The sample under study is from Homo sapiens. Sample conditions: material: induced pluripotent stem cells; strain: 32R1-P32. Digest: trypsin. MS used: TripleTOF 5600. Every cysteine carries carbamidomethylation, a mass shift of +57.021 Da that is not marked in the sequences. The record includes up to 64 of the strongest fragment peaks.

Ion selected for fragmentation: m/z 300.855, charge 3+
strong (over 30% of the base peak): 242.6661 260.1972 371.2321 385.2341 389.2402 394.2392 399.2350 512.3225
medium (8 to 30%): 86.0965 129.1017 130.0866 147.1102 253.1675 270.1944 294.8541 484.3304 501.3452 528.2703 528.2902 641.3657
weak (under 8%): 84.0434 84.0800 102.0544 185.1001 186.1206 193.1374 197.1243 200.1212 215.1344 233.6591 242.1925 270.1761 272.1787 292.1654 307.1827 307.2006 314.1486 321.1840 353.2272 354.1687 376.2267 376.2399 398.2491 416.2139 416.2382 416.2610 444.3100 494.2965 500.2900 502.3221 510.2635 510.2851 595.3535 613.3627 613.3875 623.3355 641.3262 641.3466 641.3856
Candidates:
#1 LREIELK 65%
#2 IREIELK 30%
Neutral mass: 899.543 Da
Fragment matches for the first candidate: {"imm(E-18)": 84.0434, "imm(K-17)": 84.0800, "imm(L/I)": 86.0965, "imm(E)": 102.0544, "y1-18": 129.1017, "y1-17": 130.0866, "y1": 147.1102, "y3-18(2+)": 186.1206, "b3(2+)": 200.1212, "b2-17": 253.1675, "y2": 260.1972, "b2": 270.1944, "precursor-18(3+)": 294.8541, "y5-18(2+)": 307.1827, "b5(2+)": 321.1840, "y3-18": 371.2321, "y6-18(2+)": 385.2341, "y3": 389.2402, "y6(2+)": 394.2392, "b3": 399.2350, "y4": 502.3221, "b4": 512.3225, "y5-18": 613.3627, "b5": 641.3657}